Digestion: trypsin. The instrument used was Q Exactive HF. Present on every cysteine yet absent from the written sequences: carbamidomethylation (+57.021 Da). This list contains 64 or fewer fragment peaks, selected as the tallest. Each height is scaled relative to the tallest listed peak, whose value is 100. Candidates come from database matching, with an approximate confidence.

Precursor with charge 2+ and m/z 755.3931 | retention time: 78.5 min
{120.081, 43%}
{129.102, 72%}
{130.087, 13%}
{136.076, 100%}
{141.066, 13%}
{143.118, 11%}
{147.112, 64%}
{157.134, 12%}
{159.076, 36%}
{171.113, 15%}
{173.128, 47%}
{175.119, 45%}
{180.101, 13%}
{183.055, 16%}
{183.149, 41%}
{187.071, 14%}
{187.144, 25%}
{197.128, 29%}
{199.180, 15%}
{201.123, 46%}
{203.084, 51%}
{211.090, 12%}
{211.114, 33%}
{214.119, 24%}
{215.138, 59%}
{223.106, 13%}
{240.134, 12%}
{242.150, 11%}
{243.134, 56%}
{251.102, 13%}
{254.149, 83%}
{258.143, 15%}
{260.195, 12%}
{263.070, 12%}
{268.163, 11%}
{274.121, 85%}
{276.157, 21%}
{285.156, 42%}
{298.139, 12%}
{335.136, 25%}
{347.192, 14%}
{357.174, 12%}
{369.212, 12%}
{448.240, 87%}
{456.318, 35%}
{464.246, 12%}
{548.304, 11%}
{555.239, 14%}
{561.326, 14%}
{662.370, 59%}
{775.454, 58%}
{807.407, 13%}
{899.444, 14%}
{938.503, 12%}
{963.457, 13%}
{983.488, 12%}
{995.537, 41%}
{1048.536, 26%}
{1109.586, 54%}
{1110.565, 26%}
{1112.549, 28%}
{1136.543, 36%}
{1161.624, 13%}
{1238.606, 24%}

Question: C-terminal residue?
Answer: Lysine, symbol K.

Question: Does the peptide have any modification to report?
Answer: No, none.

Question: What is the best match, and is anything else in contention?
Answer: ASLENGYLTITAEK, probability 99%

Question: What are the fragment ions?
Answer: 147.11 (y1 +K) | 276.16 (y2 +E) | 347.19 (y3 +A) | 448.24 (y4 +T) | 561.33 (y5 +I) | 662.37 (y6 +T) | 775.45 (y7 +L) | 995.54 (y9 +GY) | 1109.59 (y10 +N) | 159.08 (b2 +AS) | 129.10 (y1-H2O) | 130.09 (y1-NH3) | 258.14 (y2-H2O) | 141.07 (b2-H2O) | 254.15 (b3-H2O) | 555.24 (b6-NH3) | 335.14 (internal-NGY) | 357.17 (internal-LEN) | 136.08 (imm Y)

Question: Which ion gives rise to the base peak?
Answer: That's imm Y at m/z 136.076, in other words the immonium ion of tyrosine.